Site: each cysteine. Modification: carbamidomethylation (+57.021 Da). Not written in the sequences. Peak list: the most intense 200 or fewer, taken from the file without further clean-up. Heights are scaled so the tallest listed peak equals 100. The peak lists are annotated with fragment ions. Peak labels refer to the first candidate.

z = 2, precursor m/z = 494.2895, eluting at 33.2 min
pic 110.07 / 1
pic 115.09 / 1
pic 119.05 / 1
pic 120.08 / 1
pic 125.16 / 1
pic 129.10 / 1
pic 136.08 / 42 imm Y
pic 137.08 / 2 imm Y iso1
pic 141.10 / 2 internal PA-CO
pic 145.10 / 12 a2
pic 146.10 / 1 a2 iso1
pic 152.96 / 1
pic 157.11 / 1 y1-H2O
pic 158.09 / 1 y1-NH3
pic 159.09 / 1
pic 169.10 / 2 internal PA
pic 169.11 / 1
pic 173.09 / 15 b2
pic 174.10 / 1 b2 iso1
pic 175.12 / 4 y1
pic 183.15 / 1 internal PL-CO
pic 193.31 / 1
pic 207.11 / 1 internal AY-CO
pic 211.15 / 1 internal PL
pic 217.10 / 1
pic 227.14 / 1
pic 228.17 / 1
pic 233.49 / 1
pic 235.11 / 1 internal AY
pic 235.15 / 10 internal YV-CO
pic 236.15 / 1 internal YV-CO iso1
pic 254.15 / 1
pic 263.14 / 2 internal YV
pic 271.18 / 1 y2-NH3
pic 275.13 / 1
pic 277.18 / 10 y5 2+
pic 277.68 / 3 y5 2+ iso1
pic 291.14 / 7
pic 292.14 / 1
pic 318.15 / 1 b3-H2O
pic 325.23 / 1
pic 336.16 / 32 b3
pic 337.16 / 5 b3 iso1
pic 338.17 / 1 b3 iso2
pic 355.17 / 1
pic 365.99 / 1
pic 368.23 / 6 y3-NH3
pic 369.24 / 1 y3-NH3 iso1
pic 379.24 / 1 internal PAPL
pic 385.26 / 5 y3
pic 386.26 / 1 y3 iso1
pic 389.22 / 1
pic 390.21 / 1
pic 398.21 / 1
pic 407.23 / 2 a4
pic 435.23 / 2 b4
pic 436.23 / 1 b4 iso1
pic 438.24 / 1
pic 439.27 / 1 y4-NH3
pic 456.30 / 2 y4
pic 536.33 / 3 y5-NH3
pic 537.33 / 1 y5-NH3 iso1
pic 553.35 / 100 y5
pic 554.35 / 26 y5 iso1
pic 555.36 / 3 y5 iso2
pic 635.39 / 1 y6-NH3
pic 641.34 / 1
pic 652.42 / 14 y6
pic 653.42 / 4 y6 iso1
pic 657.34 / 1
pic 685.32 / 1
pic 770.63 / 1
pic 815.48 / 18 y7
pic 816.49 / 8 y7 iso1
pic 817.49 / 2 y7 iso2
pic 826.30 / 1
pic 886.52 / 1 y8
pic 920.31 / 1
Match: TAYVPAPLR
Confidence: 99%
Calculated monoisotopic mass: 986.5549 Da | Precursor error: +9.6 ppm | Matched intensity: 95% | From protein: LIM and calponin homology domains-containing protein 1 (LIMCH1, Q9UPQ0) | Precursor neutral mass: 986.564 Da | Order not shown by the fragments: P7-L8

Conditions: Sample origin: Homo sapiens. The spectra were recorded with HCD fragmentation.